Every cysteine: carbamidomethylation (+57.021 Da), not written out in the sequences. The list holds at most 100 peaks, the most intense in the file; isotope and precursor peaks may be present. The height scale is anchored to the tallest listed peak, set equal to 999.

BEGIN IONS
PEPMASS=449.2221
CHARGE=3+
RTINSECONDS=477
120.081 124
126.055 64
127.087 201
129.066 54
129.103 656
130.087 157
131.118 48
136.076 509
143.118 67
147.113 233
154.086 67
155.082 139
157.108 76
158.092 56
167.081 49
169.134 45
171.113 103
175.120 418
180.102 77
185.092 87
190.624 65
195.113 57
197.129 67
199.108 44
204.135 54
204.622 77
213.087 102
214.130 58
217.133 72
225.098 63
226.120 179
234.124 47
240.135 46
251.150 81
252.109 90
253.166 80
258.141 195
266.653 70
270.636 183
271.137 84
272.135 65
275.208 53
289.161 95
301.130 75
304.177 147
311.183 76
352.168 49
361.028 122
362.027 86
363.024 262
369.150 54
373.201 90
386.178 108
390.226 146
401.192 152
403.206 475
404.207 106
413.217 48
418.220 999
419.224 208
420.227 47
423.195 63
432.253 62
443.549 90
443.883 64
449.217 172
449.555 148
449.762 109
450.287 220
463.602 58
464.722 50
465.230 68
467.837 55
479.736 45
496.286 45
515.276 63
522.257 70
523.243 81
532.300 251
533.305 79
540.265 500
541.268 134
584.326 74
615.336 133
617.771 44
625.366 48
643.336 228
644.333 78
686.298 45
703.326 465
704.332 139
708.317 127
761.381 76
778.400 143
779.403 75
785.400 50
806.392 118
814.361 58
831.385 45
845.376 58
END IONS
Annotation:
y1 +R 175.120
y2 +N 289.161
y3 +N 403.206
y4 +H 540.265
y4++ 270.636
y5 +Y 703.326
y5++ 352.168
y6 +Q 831.385
y7++ +P 464.722
b2 +RF 304.177
b3 +N 418.220
b4 +P 515.276
b4++ 258.141
b5 +Q 643.336
b6 +Y 806.392
y1-H2O 157.108
y1-NH3 158.092
y2-NH3 272.135
y3-NH3 386.178
y4-NH3 523.243
y5-NH3 686.298
y6-NH3 814.361
b3-NH3 401.192
a3 390.226
a5 615.336
a6 778.400
prec-NH3+++ 443.549
internal-PQ 226.120
internal-HN 252.109
internal-YH 301.130
imm(F) 120.081
imm(Y) 136.076
y4++ M+1 271.137
y3 M+1 404.207
b3 M+1 419.224
b3 M+2 420.227
prec-NH3+++ M+1 443.883
y4 M+1 541.268
y5 M+1 704.332
a6 M+1 779.403
First choice: RFNPQYHNNR
Posterior probability: 99%
Mods: none
Formula: C58H84N22O16
Precursor mass error: +0.7 ppm
Protein match: SPATS2-like protein (SPATS2L, Q9NUQ6)
Protein's organism: Homo sapiens
Probably co-isolated: LM(+15.99)ELHGEGSSSGK, charge 3, m/z 449.88; its peaks: y1 147.113, y2 204.135, y5 465.230, y6 522.257, y8 708.317, y9 845.376

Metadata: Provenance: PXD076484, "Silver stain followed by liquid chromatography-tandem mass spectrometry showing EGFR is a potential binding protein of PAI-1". Sampled organism(s): Homo sapiens. Conditions of this sample: strain: Panc-1; material: pancreatic ductal adenocarcinoma cells; treatment: pull-down with bait Flag-PAI-1; extract: anti-Flag immunoprecipitate. The proteins were cleaved with trypsin. The measurements used Q Exactive Plus as the mass spectrometer and HCD for fragmentation.